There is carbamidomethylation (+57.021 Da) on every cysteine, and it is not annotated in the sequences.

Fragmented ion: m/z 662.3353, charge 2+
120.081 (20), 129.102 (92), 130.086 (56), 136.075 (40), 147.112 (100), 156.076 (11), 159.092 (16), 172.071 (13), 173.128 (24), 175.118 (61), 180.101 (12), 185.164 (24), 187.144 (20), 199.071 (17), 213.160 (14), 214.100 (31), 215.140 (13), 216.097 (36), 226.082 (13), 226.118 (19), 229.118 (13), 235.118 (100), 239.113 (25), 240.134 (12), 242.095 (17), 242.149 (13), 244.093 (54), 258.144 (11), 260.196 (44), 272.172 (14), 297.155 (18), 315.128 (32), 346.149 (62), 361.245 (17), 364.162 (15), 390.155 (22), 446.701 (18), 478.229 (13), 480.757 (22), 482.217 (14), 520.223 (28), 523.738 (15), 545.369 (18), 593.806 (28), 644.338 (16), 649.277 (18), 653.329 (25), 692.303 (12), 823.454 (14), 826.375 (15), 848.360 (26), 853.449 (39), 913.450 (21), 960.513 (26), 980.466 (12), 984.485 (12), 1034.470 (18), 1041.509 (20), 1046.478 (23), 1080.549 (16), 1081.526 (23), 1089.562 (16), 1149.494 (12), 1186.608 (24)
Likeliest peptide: HPEHYDLATLK
P(correct): 99%
Close rivals: none
Molecular formula: C60H90N16O18 | Precursor error: -4.4 ppm | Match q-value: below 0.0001 | Organism: Mus musculus | Neutral mass: 1322.656 Da | Stretches of unproven order: Y5-D6
Fragment matches: {"147.112": "y1+", "260.196": "y2+", "361.245": "y3+", "545.369": "y5+", "823.454": "y7+", "960.513": "y8+", "480.757": "y8++", "1089.562": "y9+", "1186.608": "y10+", "593.806": "y10++", "235.118": "b2+", "364.162": "b3+", "390.155": "b6++", "446.701": "b7++", "482.217": "b8++", "129.102": "y1-H2O+", "130.086": "y1-NH3+", "346.149": "b3-H2O+", "1046.478": "b9-H2O+", "523.738": "b9-H2O++", "653.329": "parent-H2O++", "187.144": "internal-TL-CO", "215.140": "internal-TL", "229.118": "internal-DL", "136.075": "imm(Y)"}
Probable co-eluting peptide: NEAIQAAHDSVAQEGQCR (3+, m/z 661.97): y1+ 175.118, b2+ 244.093, b3+ 315.128, y7+ 848.360, y9+ 1034.470, y10+ 1149.494

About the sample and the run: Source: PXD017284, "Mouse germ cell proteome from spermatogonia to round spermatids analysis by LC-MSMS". Sample from Mus musculus. Cleaved with trypsin. Fragment spectra were generated by HCD and measured on Q Exactive HF.